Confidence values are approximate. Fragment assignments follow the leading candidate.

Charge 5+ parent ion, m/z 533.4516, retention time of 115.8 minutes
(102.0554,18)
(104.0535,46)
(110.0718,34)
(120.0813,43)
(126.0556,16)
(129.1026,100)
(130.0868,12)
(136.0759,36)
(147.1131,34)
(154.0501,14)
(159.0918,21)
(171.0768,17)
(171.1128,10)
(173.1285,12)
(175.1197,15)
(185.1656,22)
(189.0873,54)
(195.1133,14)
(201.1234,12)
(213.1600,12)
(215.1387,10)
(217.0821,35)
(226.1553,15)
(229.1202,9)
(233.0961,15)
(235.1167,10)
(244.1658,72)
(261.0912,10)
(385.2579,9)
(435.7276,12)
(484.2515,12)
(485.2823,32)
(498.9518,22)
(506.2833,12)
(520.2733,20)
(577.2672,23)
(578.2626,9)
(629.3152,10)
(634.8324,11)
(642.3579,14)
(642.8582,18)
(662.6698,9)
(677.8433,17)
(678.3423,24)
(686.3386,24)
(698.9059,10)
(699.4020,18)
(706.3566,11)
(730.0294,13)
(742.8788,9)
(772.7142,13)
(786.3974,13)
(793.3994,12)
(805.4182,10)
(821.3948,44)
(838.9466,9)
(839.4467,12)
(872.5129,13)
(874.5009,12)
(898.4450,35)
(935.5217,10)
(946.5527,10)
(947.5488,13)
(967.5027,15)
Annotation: 129.1026 y1-H2O, 189.0873 a2, 104.0535 Imm-M, 136.0759 Imm-Y, 217.0821 b2, 110.0718 Imm-H, 147.1131 y1, 686.3386 y13^2, 102.0554 Imm-E, 786.3974 y15^2, 772.7142 y21^3, 130.0868 y1-NH3, 874.5009 y8, 506.2833 y9^2, 634.8324 y12^2, 742.8788 y14^2
Likeliest peptide: SEMEMAHLYSLCDAAHAQTEVAKK
Certainty: high
Formula: C112H179N31O38S3; Precursor mass error: +1.0 ppm; Bonds covered: 9 of 23; Protein: Mitochondrial import receptor subunit TOM70 (TOMM70, O94826); Organism: Homo sapiens; Measured neutral mass: 2662.222 Da; Residues the ladder does not order: S1-E2, E4-Y9, D13-A15, A17-K23

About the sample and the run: The material is from Homo sapiens. Tissue lysed in 5% SDS, S-Trap digestion with trypsin, nanoUPLC C18 (T3 HSS) 150 min gradient, Q Exactive HFX, data-dependent acquisition Top20. Experimental condition: material: brain tissue; clinical group: idiopathic Parkinson's disease. Digest: trypsin. Peptide fragmentation: HCD.